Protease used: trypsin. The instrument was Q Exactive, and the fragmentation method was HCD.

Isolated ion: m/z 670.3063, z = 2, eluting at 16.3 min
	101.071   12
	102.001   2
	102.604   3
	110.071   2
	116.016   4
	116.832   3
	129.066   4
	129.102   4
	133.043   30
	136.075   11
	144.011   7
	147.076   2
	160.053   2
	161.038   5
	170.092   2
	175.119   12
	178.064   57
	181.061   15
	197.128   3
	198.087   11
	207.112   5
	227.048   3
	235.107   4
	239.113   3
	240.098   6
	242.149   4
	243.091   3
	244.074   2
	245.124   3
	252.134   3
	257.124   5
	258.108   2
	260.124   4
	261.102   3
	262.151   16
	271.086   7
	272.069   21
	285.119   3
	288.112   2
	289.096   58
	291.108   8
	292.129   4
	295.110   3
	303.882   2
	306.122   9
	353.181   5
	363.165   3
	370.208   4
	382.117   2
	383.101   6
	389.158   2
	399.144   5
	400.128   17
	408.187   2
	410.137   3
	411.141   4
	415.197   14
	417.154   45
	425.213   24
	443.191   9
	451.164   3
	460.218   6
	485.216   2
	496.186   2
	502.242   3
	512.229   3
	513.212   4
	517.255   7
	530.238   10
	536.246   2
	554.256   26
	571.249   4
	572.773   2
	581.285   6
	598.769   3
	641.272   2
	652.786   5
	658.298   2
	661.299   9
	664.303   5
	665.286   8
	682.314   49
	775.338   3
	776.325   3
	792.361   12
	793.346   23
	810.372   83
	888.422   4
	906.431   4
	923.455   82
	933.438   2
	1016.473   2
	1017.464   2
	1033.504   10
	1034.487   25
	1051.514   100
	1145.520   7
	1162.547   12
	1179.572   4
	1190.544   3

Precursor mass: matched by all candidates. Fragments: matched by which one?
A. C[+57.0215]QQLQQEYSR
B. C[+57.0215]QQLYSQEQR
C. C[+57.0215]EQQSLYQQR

Select A (C[+57.0215]QQLQQEYSR). b and y ions with a match: 13 for A, 8 for B and 2 for C.

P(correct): 99%
Fragment matches: 175.12 y1, 262.15 y2, 425.21 y3, 554.26 y4, 682.31 y5, 810.37 y6, 923.46 y7, 1051.51 y8, 1179.57 y9, 289.10 b2, 417.15 b3, 530.24 b4, 658.30 b5, 245.12 y2-17, 408.19 y3-17, 536.25 y4-18, 664.30 y5-18, 665.29 y5-17, 792.36 y6-18, 793.35 y6-17, 906.43 y7-17, 1033.50 y8-18, 1034.49 y8-17, 517.26 y8-18^2, 1162.55 y9-17, 581.29 y9-18^2, 271.09 b2-18, 272.07 b2-17, 399.14 b3-18, 400.13 b3-17, 512.23 b4-18, 513.21 b4-17, 641.27 b5-17, 133.04 a1, 261.10 a2, 389.16 a3, 502.24 a4, 661.30 prec-18^2, 240.10 int. QE-18, 242.15 int. QL, 257.12 int. QQ, 258.11 int. QE, 370.21 int. QQL, 101.07 imm(Q), 136.08 imm(Y)